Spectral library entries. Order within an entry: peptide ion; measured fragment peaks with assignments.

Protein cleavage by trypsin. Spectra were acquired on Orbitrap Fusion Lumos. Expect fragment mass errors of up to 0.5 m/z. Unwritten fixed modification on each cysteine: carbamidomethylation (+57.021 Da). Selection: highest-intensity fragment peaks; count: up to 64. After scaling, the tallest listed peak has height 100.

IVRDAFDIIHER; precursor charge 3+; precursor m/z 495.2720
1. 1043.6:10 <b9>
2. 1015.7:2
3. 930.5:39 <b8>
4. 836.5:3
5. 825.4:4
6. 817.4:100 <b7>
7. 782.5:11 <y6>
8. 768.5:2
9. 761.6:2
10. 732.8:2
11. 719.6:3
12. 710.4:6
13. 704.4:6
14. 703.4:13
15. 702.5:4 <b6>
16. 686.1:12 <y11^2>
17. 677.5:3
18. 674.5:3
19. 668.5:2
20. 667.4:9
21. 666.3:18
22. 648.4:4
23. 646.4:2
24. 636.5:3 <y10^2>
25. 634.3:2
26. 628.1:2
27. 619.2:2
28. 609.4:3
29. 605.4:6
30. 590.7:4
31. 589.5:2
32. 571.7:2
33. 564.3:2
34. 556.5:2
35. 555.4:5
36. 554.4:44 <y4>
37. 540.5:2
38. 537.4:2
39. 527.5:2
40. 508.4:3
41. 489.5:5
42. 487.3:4
43. 483.4:5
44. 465.5:4
45. 452.3:3
46. 451.6:2
47. 441.3:50 <y3>
48. 429.3:2
49. 424.3:4 <y3-NH3>
50. 423.4:2
51. 409.4:13 <b7^2>
52. 393.3:3
53. 392.1:4
54. 351.4:2
55. 337.9:10
56. 334.4:6
57. 324.9:2
58. 304.2:6 <y2>
59. 277.7:10 <y4^2>
60. 268.4:2
61. 251.2:2
62. 221.2:8 <y3^2>
63. 199.2:2
64. 175.2:5 <y1>
ID confidence: 99%

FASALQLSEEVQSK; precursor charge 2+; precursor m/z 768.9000
1. 1318.7:39 <y12>
2. 1300.7:9 <y12-H2O>
3. 1231.7:23 <y11>
4. 1160.6:64 <y10>
5. 1143.7:9 <y10-NH3>
6. 1125.6:11
7. 1095.8:9
8. 1058.6:12 <b10-H2O>
9. 1047.5:80 <y9>
10. 1030.5:69 <y9-NH3>
11. 1029.5:21
12. 1016.8:14
13. 1012.6:11
14. 1007.1:10
15. 996.3:9
16. 975.6:9
17. 968.5:11
18. 955.6:9
19. 951.5:9
20. 949.4:10
21. 932.4:14
22. 919.5:100 <y8>
23. 912.6:12
24. 909.5:10
25. 906.2:14
26. 901.6:13 <y8-H2O>
27. 875.1:14
28. 857.0:10
29. 837.6:9
30. 831.7:26
31. 826.6:9
32. 814.5:10
33. 806.4:96 <y7>
34. 800.4:13 <b8-H2O>
35. 789.5:13 <y7-NH3>
36. 763.3:11
37. 752.9:27
38. 748.7:10
39. 740.5:10
40. 719.4:25 <y6>
41. 701.4:12 <y6-H2O>
42. 699.3:9
43. 686.4:14
44. 678.4:9
45. 671.5:9
46. 618.3:11 <b6>
47. 603.3:9
48. 600.4:10 <b6-H2O>
49. 590.4:22 <y5>
50. 572.3:11
51. 490.3:10 <b5>
52. 472.2:12 <b5-H2O>
53. 462.3:14
54. 461.4:21 <y4>
55. 445.2:16
56. 377.3:12 <b4>
57. 362.3:14 <y3>
58. 359.2:24 <b4-H2O>
59. 345.2:13
60. 344.2:11 <y3-H2O>
61. 306.1:18 <b3>
62. 288.2:15 <b3-H2O>
63. 219.2:17 <b2>
64. 191.2:11 <a2>
ID confidence: 99%

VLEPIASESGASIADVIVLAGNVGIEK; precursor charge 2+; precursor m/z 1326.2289
1. 1942.1:30 <y20>
2. 1813.1:69 <y19>
3. 1768.9:13
4. 1726.1:43 <y18>
5. 1700.0:75
6. 1669.1:19 <y17>
7. 1622.9:12
8. 1598.0:68 <y16>
9. 1511.0:32 <y15>
10. 1440.8:12 <b15>
11. 1411.7:10
12. 1397.8:100 <y14>
13. 1383.0:18
14. 1295.9:11
15. 1220.8:12
16. 1213.7:11
17. 1211.7:46 <y12>
18. 1197.7:15
19. 1195.7:24
20. 1155.9:22 <y24^2>
21. 1141.7:20 <b12>
22. 1122.6:17
23. 1112.8:51 <y11>
24. 1099.6:14
25. 1069.6:10
26. 1058.7:10
27. 1054.6:12 <b11>
28. 999.6:60 <y10>
29. 987.6:12
30. 984.5:14
31. 969.4:14
32. 956.5:14
33. 952.5:14
34. 932.9:11
35. 926.5:10 <b9>
36. 900.6:72 <y9>
37. 895.5:20
38. 885.8:11
39. 881.8:11
40. 839.5:15 <b8>
41. 821.5:10 <b8-H2O>
42. 809.5:14
43. 800.4:14
44. 787.4:71 <y8>
45. 782.5:19
46. 716.5:51 <y7>
47. 713.4:20
48. 696.6:10
49. 685.5:12
50. 680.5:10
51. 659.4:11 <y6>
52. 623.4:18 <b6>
53. 611.6:11
54. 585.3:13
55. 552.3:18 <b5>
56. 524.4:12 <a5>
57. 498.4:16
58. 480.3:12
59. 446.2:25 <y4>
60. 439.4:14 <b4>
61. 393.2:13
62. 282.2:23
63. 211.1:15
64. 183.2:11
ID confidence: 99%

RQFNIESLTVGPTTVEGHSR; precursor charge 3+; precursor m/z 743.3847
1. 1284.6:19
2. 1245.7:35 <b11>
3. 1240.7:15 <y12>
4. 1217.7:4
5. 1188.7:28 <b10>
6. 1169.6:3
7. 1160.7:21
8. 1144.6:4
9. 1139.6:28 <y11>
10. 1126.5:3
11. 1089.7:31 <b9>
12. 1080.6:6
13. 1071.6:34 <b9-H2O>
14. 1061.6:6
15. 1059.6:5
16. 1045.6:9
17. 1040.6:100 <y10>
18. 1035.5:4
19. 1022.5:12
20. 1011.5:3
21. 988.6:23 <b8>
22. 983.6:62 <y9>
23. 978.6:4
24. 970.6:3 <b8-H2O>
25. 965.5:6 <y9-H2O>
26. 960.6:8 <a8>
27. 944.6:6
28. 927.7:3
29. 921.5:4
30. 897.5:7
31. 886.5:14 <y8>
32. 875.5:27 <b7>
33. 857.5:17 <b7-H2O>
34. 831.5:26
35. 809.5:3
36. 788.5:26 <b6>
37. 785.5:19 <y7>
38. 774.5:7
39. 770.6:4 <b6-H2O>
40. 737.1:3
41. 722.6:3 <b13^2>
42. 684.4:14 <y6>
43. 659.4:12 <b5>
44. 642.7:3
45. 631.5:3 <a5>
46. 602.5:6
47. 585.4:18 <y5>
48. 572.1:7
49. 571.0:4
50. 546.4:4 <b4>
51. 545.5:17 <b9^2>
52. 536.5:17 <b9-H2O^2>
53. 527.5:4
54. 521.0:19 <y10^2>
55. 518.0:4
56. 512.0:5
57. 492.4:18 <y9^2>
58. 489.4:4
59. 485.7:6
60. 456.3:11 <y4>
61. 438.4:7
62. 429.5:7
63. 394.7:4 <b6^2>
64. 284.2:5
ID confidence: 99%